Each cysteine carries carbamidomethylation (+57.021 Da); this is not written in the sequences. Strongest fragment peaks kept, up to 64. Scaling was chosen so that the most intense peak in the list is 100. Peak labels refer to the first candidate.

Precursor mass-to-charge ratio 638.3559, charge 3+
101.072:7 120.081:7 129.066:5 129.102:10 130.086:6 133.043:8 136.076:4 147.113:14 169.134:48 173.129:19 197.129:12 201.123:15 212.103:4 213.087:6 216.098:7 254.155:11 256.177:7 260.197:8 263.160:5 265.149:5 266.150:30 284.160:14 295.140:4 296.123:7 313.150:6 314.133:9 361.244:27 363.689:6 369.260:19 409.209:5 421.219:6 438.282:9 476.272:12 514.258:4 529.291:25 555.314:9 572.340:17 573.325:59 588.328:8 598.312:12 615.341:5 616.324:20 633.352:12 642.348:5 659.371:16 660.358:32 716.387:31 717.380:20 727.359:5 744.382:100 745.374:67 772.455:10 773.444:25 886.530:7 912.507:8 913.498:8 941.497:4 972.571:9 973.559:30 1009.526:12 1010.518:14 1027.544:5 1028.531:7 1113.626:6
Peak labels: {"147.113": "y1 +K", "260.197": "y2 +L", "361.244": "y3 +T", "476.272": "y4 +N[Deamidated]", "573.325": "y5 +P", "660.358": "y6 +S", "773.444": "y7 +L", "886.530": "y8 +I", "973.559": "y9 +S", "256.177": "b2 +RV", "369.260": "b3 +L", "529.291": "b4 +C", "265.149": "b4²⁺", "616.324": "b5 +S", "744.382": "b6 +Q", "421.219": "b7²⁺ +P", "1027.544": "b9 +VS", "129.102": "y1-H2O", "130.086": "y1-NH3", "555.314": "y5-H2O", "642.348": "y6-H2O", "120.081": "b2-NH3²⁺", "598.312": "b5-H2O", "727.359": "b6-NH3", "363.689": "b6-H2O²⁺", "1009.526": "b9-H2O", "1010.518": "b9-NH3", "588.328": "a5", "716.387": "a6", "169.134": "internal PV-CO", "173.129": "internal SI-CO", "197.129": "internal PV", "201.123": "internal SI", "213.087": "internal PN[Deamidated]", "216.098": "internal SQ", "266.150": "internal PVS-H2O", "284.160": "internal PVS", "295.140": "internal SQP-H2O", "296.123": "internal PN[Deamidated]T-H2O", "313.150": "internal SQP", "314.133": "internal PN[Deamidated]T", "101.072": "Q immonium", "133.043": "C(cam) immonium"}
Top candidate: RVLCSQPVSILSPN[Deamidated]TLK
Reliability: confident, 99%
Runners-up: none close
Molecular formula: C83H145N23O26S; Calculated mass: 1912.0452 Da; Cleavages seen: 15 of 16; Protein's organism: Homo sapiens; Order not fixed by the main ion series: R1-V2

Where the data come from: Organism(s): Homo sapiens. Conditions of this sample: material: ejaculated spermatozoa. Digest: trypsin. The experiment used HCD for fragmentation.